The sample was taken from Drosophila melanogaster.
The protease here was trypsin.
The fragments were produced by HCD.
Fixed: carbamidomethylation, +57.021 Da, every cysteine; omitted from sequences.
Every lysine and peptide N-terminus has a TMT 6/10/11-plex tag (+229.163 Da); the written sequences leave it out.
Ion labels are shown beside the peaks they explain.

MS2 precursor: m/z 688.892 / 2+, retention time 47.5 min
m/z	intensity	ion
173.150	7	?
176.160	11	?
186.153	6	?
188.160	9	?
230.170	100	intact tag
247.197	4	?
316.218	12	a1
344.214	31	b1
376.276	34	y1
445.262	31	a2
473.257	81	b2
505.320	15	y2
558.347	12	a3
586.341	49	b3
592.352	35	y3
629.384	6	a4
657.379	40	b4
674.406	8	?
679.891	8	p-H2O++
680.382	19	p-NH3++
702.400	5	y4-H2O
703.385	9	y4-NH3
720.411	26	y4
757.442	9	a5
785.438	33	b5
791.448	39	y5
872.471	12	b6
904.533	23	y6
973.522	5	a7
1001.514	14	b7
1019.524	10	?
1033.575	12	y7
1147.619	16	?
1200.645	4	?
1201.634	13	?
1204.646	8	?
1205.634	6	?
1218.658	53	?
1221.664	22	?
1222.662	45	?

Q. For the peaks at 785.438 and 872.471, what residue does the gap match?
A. Delta = 87.033; match: serine (S) (residue mass 87.032).

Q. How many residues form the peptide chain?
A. 8 residues.

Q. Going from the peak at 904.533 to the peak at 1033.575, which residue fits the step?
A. Observed difference: 129.042. Matching residue: glutamate (E). Residue mass: 129.043.

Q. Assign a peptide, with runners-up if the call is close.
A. NELAQSEK (99%)